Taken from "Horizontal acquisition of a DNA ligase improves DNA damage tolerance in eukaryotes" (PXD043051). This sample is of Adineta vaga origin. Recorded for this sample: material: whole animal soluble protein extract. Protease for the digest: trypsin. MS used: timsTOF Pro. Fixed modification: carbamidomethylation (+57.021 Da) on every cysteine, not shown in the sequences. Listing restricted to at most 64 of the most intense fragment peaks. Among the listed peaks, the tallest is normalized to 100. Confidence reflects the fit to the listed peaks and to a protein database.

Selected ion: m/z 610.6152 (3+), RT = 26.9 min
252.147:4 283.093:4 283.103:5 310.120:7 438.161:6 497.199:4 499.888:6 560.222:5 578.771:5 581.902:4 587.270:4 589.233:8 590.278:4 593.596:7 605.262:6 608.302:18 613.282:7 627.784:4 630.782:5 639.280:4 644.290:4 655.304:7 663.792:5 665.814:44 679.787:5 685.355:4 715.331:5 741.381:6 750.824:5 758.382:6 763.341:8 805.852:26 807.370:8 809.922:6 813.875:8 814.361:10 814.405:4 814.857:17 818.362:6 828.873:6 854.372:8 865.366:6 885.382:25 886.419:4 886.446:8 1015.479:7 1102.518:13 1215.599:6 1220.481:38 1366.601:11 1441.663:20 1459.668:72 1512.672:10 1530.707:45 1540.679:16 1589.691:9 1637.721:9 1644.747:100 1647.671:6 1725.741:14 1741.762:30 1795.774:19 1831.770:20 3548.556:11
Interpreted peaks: 886.446 is y6, 1015.479 is y7, 1102.518 is y8, 1215.599 is y9, 608.302 is y9(2+), 665.814 is y10(2+), 1459.668 is y11, 1530.707 is y12, 1644.747 is y13, 1366.601 is b12, 1441.663 is y11-H2O, 813.875 is y13-H2O(2+), 814.361 is y13-NH3(2+), 1741.762 is y14-NH3, 283.103 is b3-NH3, 814.857 is y13-NH3(2+) 13C
Interpretation: ANNAEDLSEHREWMK 0.99
Precursor mass error: +4.1 ppm
Cleavages seen: 9 of 14
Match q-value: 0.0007
Order not fixed by the main ion series: A1-N2, H10-E12, W13-K15